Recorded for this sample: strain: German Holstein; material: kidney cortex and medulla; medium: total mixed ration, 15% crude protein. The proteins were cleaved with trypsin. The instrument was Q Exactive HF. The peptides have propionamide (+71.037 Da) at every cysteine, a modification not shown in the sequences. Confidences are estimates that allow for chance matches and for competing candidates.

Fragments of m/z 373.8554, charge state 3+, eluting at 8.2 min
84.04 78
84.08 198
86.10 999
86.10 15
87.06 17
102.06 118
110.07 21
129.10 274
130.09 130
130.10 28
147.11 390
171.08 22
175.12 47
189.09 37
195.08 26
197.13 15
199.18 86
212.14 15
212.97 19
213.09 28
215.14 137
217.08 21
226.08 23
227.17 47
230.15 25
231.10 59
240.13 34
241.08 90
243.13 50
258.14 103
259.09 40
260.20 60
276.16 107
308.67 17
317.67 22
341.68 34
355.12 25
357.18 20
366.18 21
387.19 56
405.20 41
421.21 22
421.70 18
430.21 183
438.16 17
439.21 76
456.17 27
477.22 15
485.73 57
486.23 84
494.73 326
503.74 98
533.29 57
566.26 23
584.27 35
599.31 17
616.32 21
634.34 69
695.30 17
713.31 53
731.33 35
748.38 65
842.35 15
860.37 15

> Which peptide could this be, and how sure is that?
LEENTKEEK
P(correct): 0.99

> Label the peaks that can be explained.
{"147.11": "y1", "276.16": "y2", "405.20": "y3", "533.29": "y4", "634.34": "y5", "317.67": "y5^2", "748.38": "y6", "439.21": "y7^2", "503.74": "y8^2", "243.13": "b2", "129.10": "y1-18", "130.09": "y1-17", "258.14": "y2-18", "387.19": "y3-18", "616.32": "y5-18", "308.67": "y5-18^2", "366.18": "y6-17^2", "430.21": "y7-18^2", "494.73": "y8-18^2", "215.14": "a2", "212.14": "int(TK-18)", "230.15": "int(TK)", "231.10": "int(EE-28)", "241.08": "int(EE-18)", "259.09": "int(EE)", "84.04": "immonium E-18", "84.08": "immonium K-17", "86.10": "immonium L/I", "87.06": "immonium N", "102.06": "immonium E"}